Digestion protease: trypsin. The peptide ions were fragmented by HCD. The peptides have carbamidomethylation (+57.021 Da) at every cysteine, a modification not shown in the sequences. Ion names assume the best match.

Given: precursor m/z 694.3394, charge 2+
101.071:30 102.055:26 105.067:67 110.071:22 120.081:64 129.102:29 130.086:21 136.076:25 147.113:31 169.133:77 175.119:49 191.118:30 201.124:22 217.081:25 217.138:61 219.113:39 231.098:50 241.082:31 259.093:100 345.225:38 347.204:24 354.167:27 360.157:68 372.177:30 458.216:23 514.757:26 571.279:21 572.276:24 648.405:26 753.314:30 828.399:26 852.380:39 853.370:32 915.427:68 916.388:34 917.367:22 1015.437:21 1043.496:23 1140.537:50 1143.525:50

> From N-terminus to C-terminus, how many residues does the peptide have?
Peptide length = 12 residues.

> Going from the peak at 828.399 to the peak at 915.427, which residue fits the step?
Spacing 87.028 -> serine (S), residue mass 87.032.

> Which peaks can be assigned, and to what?
y1 (175.119), y3 (347.204), y7 (828.399), y8 (915.427), y8^2 (458.216), y9^2 (514.757), y10 (1143.525), y10^2 (572.276), b3 (360.157), a2 (217.138), imm Q (101.071), imm H (110.071)

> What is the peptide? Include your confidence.
LMDLSTQHDATR - 0.99